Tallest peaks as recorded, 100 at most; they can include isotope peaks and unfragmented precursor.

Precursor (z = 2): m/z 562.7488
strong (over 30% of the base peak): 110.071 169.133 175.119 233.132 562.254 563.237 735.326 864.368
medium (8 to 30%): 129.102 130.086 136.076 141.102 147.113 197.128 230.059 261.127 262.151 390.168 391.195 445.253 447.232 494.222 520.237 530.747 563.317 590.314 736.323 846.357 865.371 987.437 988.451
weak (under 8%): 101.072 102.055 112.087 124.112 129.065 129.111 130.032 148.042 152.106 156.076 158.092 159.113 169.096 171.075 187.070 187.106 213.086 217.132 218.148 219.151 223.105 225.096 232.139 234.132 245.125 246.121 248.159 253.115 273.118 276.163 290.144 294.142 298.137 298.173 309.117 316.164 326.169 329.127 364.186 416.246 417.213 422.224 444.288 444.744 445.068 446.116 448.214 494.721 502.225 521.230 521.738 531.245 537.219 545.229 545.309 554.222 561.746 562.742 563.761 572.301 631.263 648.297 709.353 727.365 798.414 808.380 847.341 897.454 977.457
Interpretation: M[Oxidation]IESQETDR
P(correct): 99%
PTMs: oxidation on M1
Precursor error: +1.3 ppm
Share of listed intensity explained: 42%
Annotation: 101.072 -> imm Q; 102.055 -> imm E; 112.087 -> imm R-NH3; 129.111 -> imm R; 158.092 -> y1-NH3+; 175.119 -> y1+; 197.128 -> b2-CH4SO+; 233.132 -> a2+; 234.132 -> a2+ iso1; 261.127 -> b2+; 273.118 -> y2-NH3+; 290.144 -> y2+; 326.169 -> b3-CH4SO+; 390.168 -> b3+; 391.195 -> y3+; 502.225 -> y4-H2O+; 520.237 -> y4+; 530.747 -> parent-CH4SO++; 531.245 -> parent-CH4SO++ iso1; 562.742 -> parent++; 631.263 -> y5-NH3+; 648.297 -> y5+; 735.326 -> y6+; 736.323 -> y6+ iso1; 846.357 -> y7-H2O+; 847.341 -> y7-NH3+; 864.368 -> y7+; 865.371 -> y7+ iso1; 977.457 -> y8+

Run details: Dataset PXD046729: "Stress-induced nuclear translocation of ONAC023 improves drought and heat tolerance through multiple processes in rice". This one is from Oryza sativa. The study asks how the rice NAC transcription factor ONAC023 is moved into the nucleus under drought and heat stress. Anti-FLAG immunoprecipitation followed by mass spectrometry was done on seedlings of a line overexpressing FLAG-tagged ONAC023 and on wild-type seedlings, after drought or heat stress, in two repeats, to find interacting proteins. The sample: strain: Zhonghua 11 (japonica); material: seedlings; extract: anti-FLAG immunoprecipitation, in-gel trypsin digest. MS used: LTQ Orbitrap Velos.